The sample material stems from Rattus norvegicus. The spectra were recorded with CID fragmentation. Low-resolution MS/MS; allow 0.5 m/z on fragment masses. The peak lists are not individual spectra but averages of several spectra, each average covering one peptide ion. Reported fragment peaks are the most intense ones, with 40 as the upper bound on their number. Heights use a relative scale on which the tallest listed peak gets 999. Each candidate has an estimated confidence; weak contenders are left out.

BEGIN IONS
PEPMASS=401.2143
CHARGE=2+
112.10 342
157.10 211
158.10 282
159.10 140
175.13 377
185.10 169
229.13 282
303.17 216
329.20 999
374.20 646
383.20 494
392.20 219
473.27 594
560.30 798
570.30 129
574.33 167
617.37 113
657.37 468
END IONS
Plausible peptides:
1. GSPSVAGAR (0.99)
PTMs: none
Molecular formula: C32H56N12O12
Matched peaks: {"b4+ or y7++": 329.20, "y6+": 560.30, "y4+": 374.20, "y5+": 473.27, "y7+": 657.37, "y1+": 175.13, "y1-NH3+": 158.10, "y2-NH3+": 229.13, "p-H2O++": 392.20, "y3+": 303.17, "y1-H2O+": 157.10}